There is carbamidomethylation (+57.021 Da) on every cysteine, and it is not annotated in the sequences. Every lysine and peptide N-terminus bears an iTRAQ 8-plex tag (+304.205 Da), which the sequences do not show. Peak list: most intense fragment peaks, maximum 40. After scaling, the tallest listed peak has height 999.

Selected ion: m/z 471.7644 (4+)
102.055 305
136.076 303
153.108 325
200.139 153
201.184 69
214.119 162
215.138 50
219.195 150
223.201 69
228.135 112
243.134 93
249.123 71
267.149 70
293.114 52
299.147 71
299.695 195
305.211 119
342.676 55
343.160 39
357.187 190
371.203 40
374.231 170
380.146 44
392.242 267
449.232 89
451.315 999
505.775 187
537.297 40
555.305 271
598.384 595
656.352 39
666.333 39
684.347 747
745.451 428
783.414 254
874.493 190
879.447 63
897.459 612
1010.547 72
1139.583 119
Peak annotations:
immonium E 102.055
immonium Y 136.076
internal-NI-CO 200.139
internal-VN 214.119
internal-IE-CO 215.138
internal-NI 228.135
internal-IE 243.134
internal-YE 293.114
y2(2+) 299.695
whole tag 305.211
internal-EVN 343.160
b1 392.242
y1 451.315
b2-H2O 537.297
b2 555.305
y2 598.384
a3 656.352
b3-H2O 666.333
b3 684.347
y3 745.451
b4 783.414
y4 874.493
b5-H2O 879.447
b5 897.459
b6 1010.547
b7 1139.583
Putative peptide: SYEVNIEFFK
Certainty: very strong
Modifications: only the fixed ones; Backbone bonds with an ion: 9 of 9; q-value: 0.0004; Protein match: CS domain-containing protein (PHATRDRAFT_42757, B7FPF4); Location: 52-61; Organism: Phaeodactylum tricornutum; Order not shown by the fragments: none

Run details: Origin (species): Phaeodactylum tricornutum. Sample details: material: cells. Peptides were generated by digestion with trypsin. Spectra from LTQ Orbitrap Velos.